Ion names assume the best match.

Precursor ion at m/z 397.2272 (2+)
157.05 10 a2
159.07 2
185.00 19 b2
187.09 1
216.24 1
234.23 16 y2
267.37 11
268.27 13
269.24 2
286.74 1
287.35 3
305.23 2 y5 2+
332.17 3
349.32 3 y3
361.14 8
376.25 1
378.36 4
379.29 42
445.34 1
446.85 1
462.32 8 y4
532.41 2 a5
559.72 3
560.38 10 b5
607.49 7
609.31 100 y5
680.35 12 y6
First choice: IAFLDSK
Est. probability: 0.99
PTMs: none
Molecular formula: C37H60N8O11
Error: +2.1 ppm
Matched intensity: 64%
Bond coverage: 5 of 6
Neutral mass: 792.440 Da

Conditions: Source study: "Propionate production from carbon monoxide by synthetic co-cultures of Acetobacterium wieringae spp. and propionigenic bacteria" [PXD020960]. The study's record names Acetobacterium wieringae and Anaerotignum neopropionicum DSM 3847. The study asks how a synthetic co-culture of the carboxydotrophic acetogen Acetobacterium wieringae strain JM and the propionigenic Anaerotignum neopropionicum converts carbon monoxide into propionate. Co-cultures grown on CO with acetate were sampled for proteomics at the acetogenic phase (day 4) and at later propionigenic phases (days 11 and 15); gel lanes were cut into slices and measured separately. The sample: strain: Acetobacterium wieringae strain JM + Anaerotignum neopropionicum DSM 3847; material: cell pellet; treatment: carbon monoxide with 20 mM acetate; medium: basal medium with 1 mM formate, 0.1 g/L yeast extract, 20 mM acetate, CO/N2/CO2 (50:30:20) headspace; time: day 15; extract: SDS lysate, in-gel trypsin digest; fraction: gel slice 3. The protein sample was treated with trypsin for digestion. Acquisition: CID on LTQ Orbitrap. Expect fragment mass errors of up to 0.5 m/z.